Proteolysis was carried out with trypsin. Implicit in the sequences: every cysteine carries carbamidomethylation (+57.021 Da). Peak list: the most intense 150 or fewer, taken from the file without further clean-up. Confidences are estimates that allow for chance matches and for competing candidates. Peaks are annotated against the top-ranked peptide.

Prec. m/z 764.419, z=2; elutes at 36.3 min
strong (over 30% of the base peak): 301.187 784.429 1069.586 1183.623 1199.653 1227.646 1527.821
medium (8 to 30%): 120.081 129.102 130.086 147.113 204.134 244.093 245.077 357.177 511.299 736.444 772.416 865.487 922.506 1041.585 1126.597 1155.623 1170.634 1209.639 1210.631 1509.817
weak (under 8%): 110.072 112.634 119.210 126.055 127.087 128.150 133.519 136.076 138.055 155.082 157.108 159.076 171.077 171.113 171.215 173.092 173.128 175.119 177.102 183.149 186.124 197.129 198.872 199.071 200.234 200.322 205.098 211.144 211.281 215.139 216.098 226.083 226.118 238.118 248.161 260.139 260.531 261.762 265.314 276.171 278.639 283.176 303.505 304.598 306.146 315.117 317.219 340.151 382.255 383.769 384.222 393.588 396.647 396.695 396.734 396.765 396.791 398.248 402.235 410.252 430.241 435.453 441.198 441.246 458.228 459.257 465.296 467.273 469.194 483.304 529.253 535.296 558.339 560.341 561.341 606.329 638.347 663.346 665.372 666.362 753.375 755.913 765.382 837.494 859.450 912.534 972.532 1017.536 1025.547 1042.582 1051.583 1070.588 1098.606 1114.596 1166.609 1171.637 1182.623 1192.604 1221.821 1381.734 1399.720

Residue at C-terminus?
Lysine, written K.

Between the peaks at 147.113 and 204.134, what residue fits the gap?
A residue mass of 57.021, that of glycine (G), matches the observed gap of 57.021.

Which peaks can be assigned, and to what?
y1 +K = 147.11; y2 +G = 204.13; y3 +P = 301.19; y4 +T = 402.24; y5 +G = 459.26; y6 +F = 606.33; y7 +G = 663.35; y11 = 1017.54; b4 = 410.25; b5 +T = 511.30; b7 +PG = 665.37; b9 +VT = 865.49; b10 +G = 922.51; b11 +F = 1069.59; b11++ = 535.30; b12 +G = 1126.60; b13 +T = 1227.65; b15 +PG = 1381.73; y1-H2O = 129.10; y1-NH3 = 130.09; y2-H2O = 186.12; y3-H2O = 283.18; y4-H2O = 384.22; y5-H2O = 441.25; y13-H2O = 1199.65; b13-H2O = 1209.64; a4 = 382.26; a5 = 483.30; a9 = 837.49; a11 = 1041.59; a12 = 1098.61; precursor = 1527.82; int(GP-CO) = 127.09; int(GP) = 155.08; int(TG) = 159.08; int(GF-CO) = 177.10; int(PV) = 197.13; int(GF) = 205.10; int(TGF) = 306.15; imm(F) = 120.08; a11 isotope = 1042.58; b11 isotope = 1070.59

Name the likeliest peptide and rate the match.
{"RGPVTPGVTGFGTPGK": 0.99}

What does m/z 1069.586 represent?
m/z 1069.586 is due to b11, that is, the first 11 residues (RGPVTPGVTGF), charge 1+.

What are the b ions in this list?
b4, b5, b7, b9, b10, b11, b12, b13 and b15.

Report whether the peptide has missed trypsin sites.
The count is 1, after R1.